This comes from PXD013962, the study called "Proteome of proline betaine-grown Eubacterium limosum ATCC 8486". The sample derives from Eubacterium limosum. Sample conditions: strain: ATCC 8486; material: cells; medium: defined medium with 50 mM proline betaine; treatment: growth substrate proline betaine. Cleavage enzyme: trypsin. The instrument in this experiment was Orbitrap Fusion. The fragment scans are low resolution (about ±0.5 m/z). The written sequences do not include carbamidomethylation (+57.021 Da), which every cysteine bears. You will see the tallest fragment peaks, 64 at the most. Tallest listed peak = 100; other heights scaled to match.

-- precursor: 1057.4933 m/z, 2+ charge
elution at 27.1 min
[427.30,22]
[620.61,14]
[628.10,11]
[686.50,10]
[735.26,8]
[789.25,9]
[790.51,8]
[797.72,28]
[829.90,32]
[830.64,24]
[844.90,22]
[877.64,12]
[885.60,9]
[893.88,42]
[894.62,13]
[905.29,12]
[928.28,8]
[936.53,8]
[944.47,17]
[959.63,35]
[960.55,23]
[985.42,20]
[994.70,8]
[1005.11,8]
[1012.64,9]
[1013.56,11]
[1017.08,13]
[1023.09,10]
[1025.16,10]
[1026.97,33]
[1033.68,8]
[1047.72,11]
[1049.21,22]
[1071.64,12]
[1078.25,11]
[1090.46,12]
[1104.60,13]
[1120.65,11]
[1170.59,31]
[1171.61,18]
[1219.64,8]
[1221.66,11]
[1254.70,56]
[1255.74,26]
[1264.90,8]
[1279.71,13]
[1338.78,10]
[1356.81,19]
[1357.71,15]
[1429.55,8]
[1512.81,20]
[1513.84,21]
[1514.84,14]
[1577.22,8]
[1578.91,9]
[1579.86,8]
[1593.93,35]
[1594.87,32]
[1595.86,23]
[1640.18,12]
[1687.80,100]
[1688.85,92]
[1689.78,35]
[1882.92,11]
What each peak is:
ion	m/z
b5	427.30
y6	620.61
y7	735.26
y17++	893.88
b10	944.47
y11	1170.59
y11 isotope	1171.61
b12	1221.66
y13	1356.81
y13 isotope	1357.71
b16-NH3	1578.91
b16-NH3 isotope	1579.86
y16	1687.80
y16 isotope	1688.85
b19	1882.92
Matches:
#1 AGAQVPFSSVNYGTDTSAEGR, 90%
PTMs: none | Chemical formula: C89H136N26O34 | Precursor error: +0.4 ppm | Bond coverage: 8 of 20 | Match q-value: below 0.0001 | Residues the ladder does not order: A1-Q4, P6-S8, S9-V10, N11-Y12, G13-T14, T16-E19, G20-R21